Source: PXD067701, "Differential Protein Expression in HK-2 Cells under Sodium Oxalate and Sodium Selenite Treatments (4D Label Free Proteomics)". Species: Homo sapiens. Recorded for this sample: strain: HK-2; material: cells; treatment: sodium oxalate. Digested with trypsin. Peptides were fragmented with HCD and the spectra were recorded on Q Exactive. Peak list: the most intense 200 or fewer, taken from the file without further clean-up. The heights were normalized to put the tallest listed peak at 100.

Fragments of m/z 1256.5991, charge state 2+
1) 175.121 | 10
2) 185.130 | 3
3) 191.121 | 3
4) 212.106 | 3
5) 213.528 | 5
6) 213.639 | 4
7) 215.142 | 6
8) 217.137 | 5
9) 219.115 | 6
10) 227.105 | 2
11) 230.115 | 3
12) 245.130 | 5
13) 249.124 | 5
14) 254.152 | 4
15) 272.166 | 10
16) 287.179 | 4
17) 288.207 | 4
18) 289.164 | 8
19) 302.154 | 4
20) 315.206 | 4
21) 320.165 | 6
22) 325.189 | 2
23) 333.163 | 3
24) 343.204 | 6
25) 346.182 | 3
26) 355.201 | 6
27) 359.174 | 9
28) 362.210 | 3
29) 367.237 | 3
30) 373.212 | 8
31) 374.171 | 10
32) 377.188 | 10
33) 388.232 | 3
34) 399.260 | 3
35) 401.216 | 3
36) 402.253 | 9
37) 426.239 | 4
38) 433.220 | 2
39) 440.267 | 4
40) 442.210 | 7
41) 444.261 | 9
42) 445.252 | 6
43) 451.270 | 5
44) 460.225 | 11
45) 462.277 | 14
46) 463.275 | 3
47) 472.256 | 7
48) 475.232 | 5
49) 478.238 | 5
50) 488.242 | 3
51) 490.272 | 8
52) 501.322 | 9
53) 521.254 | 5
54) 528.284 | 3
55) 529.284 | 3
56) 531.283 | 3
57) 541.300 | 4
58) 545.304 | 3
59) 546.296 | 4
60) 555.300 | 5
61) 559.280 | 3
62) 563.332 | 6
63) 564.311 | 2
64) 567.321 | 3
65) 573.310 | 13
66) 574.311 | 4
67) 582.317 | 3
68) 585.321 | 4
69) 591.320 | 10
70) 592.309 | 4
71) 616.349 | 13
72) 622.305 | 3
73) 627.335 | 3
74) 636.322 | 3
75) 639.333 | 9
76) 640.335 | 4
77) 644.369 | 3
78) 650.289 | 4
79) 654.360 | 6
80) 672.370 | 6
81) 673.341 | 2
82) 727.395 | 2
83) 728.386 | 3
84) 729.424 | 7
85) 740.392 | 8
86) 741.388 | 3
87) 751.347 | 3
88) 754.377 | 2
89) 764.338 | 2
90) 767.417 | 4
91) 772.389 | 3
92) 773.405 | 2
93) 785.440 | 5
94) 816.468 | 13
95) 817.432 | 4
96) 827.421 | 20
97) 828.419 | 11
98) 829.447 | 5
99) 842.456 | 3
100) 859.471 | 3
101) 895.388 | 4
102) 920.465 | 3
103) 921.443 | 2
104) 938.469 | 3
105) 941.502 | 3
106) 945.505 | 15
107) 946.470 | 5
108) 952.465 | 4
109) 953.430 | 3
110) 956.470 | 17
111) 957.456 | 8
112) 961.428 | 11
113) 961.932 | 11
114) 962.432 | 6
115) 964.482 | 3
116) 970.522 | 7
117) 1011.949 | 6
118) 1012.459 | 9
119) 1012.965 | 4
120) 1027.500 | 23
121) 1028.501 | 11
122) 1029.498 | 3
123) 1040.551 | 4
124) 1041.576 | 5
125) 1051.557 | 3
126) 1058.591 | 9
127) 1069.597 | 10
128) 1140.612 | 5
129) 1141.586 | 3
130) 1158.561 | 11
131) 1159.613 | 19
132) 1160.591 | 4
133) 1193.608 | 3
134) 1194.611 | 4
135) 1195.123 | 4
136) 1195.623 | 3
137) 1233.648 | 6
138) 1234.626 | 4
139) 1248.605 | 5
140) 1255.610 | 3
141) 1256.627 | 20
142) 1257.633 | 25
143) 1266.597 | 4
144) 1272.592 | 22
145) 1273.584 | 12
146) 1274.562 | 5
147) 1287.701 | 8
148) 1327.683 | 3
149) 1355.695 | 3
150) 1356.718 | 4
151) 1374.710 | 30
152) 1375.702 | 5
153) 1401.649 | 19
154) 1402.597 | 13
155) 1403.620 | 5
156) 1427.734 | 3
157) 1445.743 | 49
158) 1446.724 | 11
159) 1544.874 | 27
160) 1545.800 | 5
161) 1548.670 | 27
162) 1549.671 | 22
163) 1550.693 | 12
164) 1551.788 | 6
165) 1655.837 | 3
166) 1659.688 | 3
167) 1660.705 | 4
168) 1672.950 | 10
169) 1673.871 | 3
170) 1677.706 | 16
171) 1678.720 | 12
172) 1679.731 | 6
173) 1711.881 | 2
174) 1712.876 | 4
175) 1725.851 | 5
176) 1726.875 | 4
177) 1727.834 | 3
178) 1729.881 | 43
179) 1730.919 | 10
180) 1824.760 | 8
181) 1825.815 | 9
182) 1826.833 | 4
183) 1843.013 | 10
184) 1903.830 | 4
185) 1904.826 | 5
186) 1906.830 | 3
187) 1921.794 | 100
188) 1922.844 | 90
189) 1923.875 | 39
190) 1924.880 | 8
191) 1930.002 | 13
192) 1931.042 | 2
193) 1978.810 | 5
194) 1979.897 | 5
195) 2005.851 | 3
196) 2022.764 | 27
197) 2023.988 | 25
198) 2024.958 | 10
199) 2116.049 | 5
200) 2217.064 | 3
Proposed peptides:
  FATGITPFEFENMAESTGMYLR, probability 99%
PTMs: none
Monoisotopic mass: 2511.1450 Da
Mass error: +15.4 ppm
Cleavages seen: 20 of 21
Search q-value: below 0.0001
Source protein: Zinc finger CCHC domain-containing protein 8 (ZCCHC8, Q6NZY4)
Species: Homo sapiens
Order not shown by the fragments: F1-A2
Explained peaks: [(175.121, "y1"), (191.121, "a2"), (212.106, "internal ATG-H2O"), (219.115, "b2"), (230.115, "internal ATG"), (254.152, "internal TGI-H2O"), (272.166, "internal TGI"), (288.207, "y2"), (302.154, "b3-H2O"), (320.165, "b3"), (343.204, "internal ATGI"), (346.182, "internal TPF"), (359.174, "b4-H2O"), (373.212, "internal TGIT"), (377.188, "b4"), (451.270, "y3"), (462.277, "a5"), (472.256, "b5-H2O"), (490.272, "b5"), (573.310, "b6-H2O"), (574.311, "b6-H2O isotope"), (582.317, "y4"), (591.320, "b6"), (622.305, "y5-NH3"), (639.333, "y5"), (640.335, "y5 isotope"), (650.289, "internal PFEFE"), (740.392, "y6"), (764.338, "internal PFEFEN"), (817.432, "b8-H2O"), (827.421, "y7"), (828.419, "y7 isotope"), (946.470, "b9-H2O"), (956.470, "y8"), (961.428, "y16^2+"), (961.932, "y16^2+ isotope"), (962.432, "y16^2+ 2nd isotope"), (964.482, "b9"), (1011.949, "y17^2+"), (1012.459, "y17^2+ isotope"), (1012.965, "y17^2+ 2nd isotope"), (1027.500, "y9"), (1028.501, "y9 isotope"), (1029.498, "y9 2nd isotope"), (1158.561, "y10"), (1272.592, "y11"), (1273.584, "y11 isotope"), (1401.649, "y12"), (1548.670, "y13"), (1549.671, "y13 isotope"), (1660.705, "y14-NH3"), (1677.706, "y14"), (1678.720, "y14 isotope"), (1679.731, "y14 2nd isotope"), (1824.760, "y15"), (1903.830, "y16-H2O"), (1904.826, "y16-NH3"), (2005.851, "y17-NH3")]